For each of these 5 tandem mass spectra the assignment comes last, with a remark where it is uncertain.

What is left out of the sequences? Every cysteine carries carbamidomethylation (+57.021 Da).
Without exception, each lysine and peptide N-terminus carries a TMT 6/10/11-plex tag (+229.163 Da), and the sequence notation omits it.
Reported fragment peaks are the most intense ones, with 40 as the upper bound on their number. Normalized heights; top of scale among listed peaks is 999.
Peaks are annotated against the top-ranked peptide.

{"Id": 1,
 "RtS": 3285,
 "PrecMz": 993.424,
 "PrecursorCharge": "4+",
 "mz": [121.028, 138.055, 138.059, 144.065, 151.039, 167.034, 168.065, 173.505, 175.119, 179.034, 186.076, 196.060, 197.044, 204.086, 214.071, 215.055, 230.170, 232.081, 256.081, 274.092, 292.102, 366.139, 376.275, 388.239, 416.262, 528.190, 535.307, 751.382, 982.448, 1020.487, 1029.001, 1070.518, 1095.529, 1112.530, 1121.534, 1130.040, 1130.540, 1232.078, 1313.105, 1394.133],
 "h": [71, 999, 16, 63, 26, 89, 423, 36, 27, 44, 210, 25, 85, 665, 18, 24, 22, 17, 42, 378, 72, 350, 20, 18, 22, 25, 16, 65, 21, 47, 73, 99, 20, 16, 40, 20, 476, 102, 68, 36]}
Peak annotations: 175.119: y1 +R | 416.262: y3 +QI | 388.239: b2 +GT | 535.307: b3 +F | 751.382: b5 +TD | 982.448: b7 +CA | 1095.529: b8 +L | 138.055: ox HexNAc fragment | 144.065: ox HexNAc fragment | 168.065: ox HexNAc-2H2O | 186.076: ox HexNAc-H2O | 204.086: ox HexNAc | 274.092: ox NeuAc-H2O | 292.102: ox NeuAc | 366.139: ox HexHexNAc | 528.190: ox Hex2HexNAc | 1029.001: Y0^2+ | 1130.540: Y1^2+ | 1232.078: Y2^2+ | 1313.105: Y3^2+ | 1394.133: Y4^2+ | 230.170: whole tag
Match: GTFTDCALAN(HexNAc4Hex5NeuAc1)MTEQIR 90%
Protein: Collagen alpha-2(VI) chain (COL6A2, P12110)

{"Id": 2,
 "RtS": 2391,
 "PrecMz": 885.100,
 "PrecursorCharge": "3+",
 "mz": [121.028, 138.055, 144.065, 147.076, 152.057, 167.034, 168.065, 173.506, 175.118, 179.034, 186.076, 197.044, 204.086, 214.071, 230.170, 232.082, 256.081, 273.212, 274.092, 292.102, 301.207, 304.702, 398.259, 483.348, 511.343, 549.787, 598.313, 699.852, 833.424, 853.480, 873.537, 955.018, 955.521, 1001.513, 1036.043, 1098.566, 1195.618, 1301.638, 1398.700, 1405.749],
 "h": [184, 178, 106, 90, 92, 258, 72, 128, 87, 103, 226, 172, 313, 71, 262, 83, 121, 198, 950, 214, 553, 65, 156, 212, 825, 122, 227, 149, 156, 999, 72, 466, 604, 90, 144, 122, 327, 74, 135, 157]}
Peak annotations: 175.118: y1 +R | 833.424: y7 | 1001.513: y9 +PA | 1098.566: y10 +P | 549.787: y10^2+ | 1195.618: y11 +P | 598.313: y11^2+ | 1405.749: y13 +PL | 301.207: b1 +A | 398.259: b2 +P | 511.343: b3 +L | 873.537: b7 | 273.212: a1 | 483.348: a3 | 138.055: ox HexNAc fragment | 144.065: ox HexNAc fragment | 168.065: ox HexNAc-2H2O | 186.076: ox HexNAc-H2O | 204.086: ox HexNAc | 274.092: ox NeuAc-H2O | 292.102: ox NeuAc | 853.480: Y0^2+ | 955.018: Y1^2+ | 230.170: whole tag | 955.521: Y1^2+ M+1
Match: APLPPPAPS(O-HexNAc1Hex1NeuAc2)QFQAR 90%
Protein: Neurosecretory protein VGF (VGF, O15240)

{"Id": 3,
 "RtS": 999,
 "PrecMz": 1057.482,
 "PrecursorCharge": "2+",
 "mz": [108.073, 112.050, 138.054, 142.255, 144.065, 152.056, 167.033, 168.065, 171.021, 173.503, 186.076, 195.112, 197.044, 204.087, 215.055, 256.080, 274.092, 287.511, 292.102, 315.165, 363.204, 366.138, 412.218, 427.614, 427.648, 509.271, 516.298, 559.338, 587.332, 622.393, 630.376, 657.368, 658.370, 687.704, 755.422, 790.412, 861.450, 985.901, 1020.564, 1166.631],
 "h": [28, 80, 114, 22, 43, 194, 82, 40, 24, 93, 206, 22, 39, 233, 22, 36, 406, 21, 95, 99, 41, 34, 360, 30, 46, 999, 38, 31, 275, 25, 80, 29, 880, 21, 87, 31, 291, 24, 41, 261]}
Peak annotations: 315.165: y3 +PAQ | 412.218: y4 +P | 509.271: y5 +P | 516.298: b4 | 587.332: b5 +A | 658.370: b6 +A | 755.422: b7 +P | 1020.564: b10 +PPA | 559.338: a5 | 630.376: a6 | 138.054: ox HexNAc fragment | 144.065: ox HexNAc fragment | 168.065: ox HexNAc-2H2O | 186.076: ox HexNAc-H2O | 204.087: ox HexNAc | 274.092: ox NeuAc-H2O | 292.102: ox NeuAc | 366.138: ox HexHexNAc | 1166.631: Y0 | 195.112: internal PP | 363.204: internal APPP
Match: AAGS(O-HexNAc1Hex1NeuAc2)AAPPPAQ 90%
Protein: Neuron-specific vesicular protein calcyon (CALY, Q9NYX4)

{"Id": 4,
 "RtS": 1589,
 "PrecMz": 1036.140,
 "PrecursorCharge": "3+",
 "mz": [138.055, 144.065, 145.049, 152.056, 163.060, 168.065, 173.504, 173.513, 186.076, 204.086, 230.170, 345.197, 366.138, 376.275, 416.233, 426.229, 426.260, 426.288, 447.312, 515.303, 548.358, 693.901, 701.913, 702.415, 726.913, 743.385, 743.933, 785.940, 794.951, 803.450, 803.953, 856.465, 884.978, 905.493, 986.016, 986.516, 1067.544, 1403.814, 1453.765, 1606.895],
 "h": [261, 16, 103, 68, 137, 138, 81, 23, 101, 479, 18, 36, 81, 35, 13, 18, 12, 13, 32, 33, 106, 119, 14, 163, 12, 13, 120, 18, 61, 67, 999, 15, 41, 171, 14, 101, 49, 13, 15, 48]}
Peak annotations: 376.275: y1 +K | 447.312: y2 +A | 548.358: y3 +T | 345.197: b1 +D | 416.233: b2 +A | 515.303: b3 +V | 743.385: b5 +NN | 856.465: b6 +I | 138.055: ox HexNAc fragment | 144.065: ox HexNAc fragment | 168.065: ox HexNAc-2H2O | 186.076: ox HexNAc-H2O | 204.086: ox HexNAc | 366.138: ox HexHexNAc | 702.415: Y0^2+ | 803.953: Y1^2+ | 905.493: Y2^2+ | 986.516: Y3^2+ | 1067.544: Y4^2+ | 1403.814: Y0 | 1606.895: Y1 | 230.170: whole tag
Match: DAVNN(HexNAc2Hex8)ITAK 90%
Protein: Voltage-dependent calcium channel subunit alpha-2/delta-1 (CACNA2D1, P54289)

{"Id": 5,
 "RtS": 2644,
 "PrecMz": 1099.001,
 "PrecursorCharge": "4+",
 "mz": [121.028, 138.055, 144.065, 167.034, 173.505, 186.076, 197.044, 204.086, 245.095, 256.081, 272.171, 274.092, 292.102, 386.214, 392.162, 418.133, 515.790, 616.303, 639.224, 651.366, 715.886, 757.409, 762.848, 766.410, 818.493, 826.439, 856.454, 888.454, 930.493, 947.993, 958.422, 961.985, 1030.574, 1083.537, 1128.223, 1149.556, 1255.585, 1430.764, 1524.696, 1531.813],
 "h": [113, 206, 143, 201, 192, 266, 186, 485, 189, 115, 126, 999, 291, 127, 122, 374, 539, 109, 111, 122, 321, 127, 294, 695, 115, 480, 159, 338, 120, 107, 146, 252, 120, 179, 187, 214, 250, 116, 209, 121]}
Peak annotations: -
Match: unknown

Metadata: Sample origin: Homo sapiens. SDS lysis of frozen tumour tissue, pooling per subgroup, trypsin digestion, TMT 4-plex labelling, basic pH RP fractionation into 12 fractions, TiO2 phosphopeptide enrichment; nanoLC-MS/MS on Orbitrap Fusion/Velos, HCD, data-dependent. The proteins underwent trypsin digestion. Fragmentation method: HCD.